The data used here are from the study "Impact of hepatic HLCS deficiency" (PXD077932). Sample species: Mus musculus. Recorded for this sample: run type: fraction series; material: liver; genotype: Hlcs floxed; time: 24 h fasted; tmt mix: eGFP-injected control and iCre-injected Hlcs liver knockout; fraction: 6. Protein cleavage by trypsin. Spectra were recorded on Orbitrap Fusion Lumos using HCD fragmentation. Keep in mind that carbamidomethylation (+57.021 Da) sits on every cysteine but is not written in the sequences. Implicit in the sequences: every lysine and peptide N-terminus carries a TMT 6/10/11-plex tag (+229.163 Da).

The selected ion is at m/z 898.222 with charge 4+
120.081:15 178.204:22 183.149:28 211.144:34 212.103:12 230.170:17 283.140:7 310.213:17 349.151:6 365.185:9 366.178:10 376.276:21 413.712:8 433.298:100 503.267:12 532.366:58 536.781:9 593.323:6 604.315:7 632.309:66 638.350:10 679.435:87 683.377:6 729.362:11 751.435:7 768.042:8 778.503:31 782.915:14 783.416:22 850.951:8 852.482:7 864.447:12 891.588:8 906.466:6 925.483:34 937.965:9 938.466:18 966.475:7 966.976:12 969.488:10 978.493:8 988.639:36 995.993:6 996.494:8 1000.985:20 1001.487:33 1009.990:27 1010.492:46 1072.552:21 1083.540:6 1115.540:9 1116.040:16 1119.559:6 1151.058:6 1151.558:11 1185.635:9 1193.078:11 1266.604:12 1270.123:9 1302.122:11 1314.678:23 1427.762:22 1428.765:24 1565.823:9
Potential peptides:
- GSEEPPVFLEIHYM[+15.9949]GSPNATEAPLVFVGK (confidence 0.99)
Mods: oxidation on M14 | Calculated monoisotopic mass: 3588.8580 Da | Matched intensity: 83% | Bonds covered: 22 of 28 | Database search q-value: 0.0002 | Protein match: Cytosol aminopeptidase (Lap3, Q9CPY7) | Protein's organism: Mus musculus | Measured neutral mass: 3588.859 Da
Identified fragments: 120.081 F immonium | 183.149 int(PL-CO) | 211.144 int(PL) | 212.103 int(PN) | 230.170 intact tag | 283.140 int(PNA) | 310.213 int(PLV) | 376.276 y1 | 433.298 y2 | 503.267 b3 | 532.366 y3 | 604.315 a4 | 632.309 b4 | 679.435 y4 | 683.377 int(PPVFLE) | 729.362 b5 | 778.503 y5 | 782.915 b12 2+ | 783.416 b12 2+ isotope | 864.447 b13 2+ | 891.588 y6 | 925.483 b7 | 937.965 b14 2+ | 938.466 b14 2+ isotope | 966.475 b15 2+ | 966.976 b15 2+ isotope | 988.639 y7 | 1000.985 b16-H2O 2+ | 1001.487 b16-H2O 2+ isotope | 1009.990 b16 2+ | 1010.492 b16 2+ isotope | 1072.552 b8 | 1115.540 b18 2+ | 1116.040 b18 2+ isotope | 1151.058 b19 2+ | 1151.558 b19 2+ isotope | 1185.635 b9 | 1193.078 b20-NH3 2+ | 1314.678 b10 | 1427.762 b11 | 1428.765 b11 isotope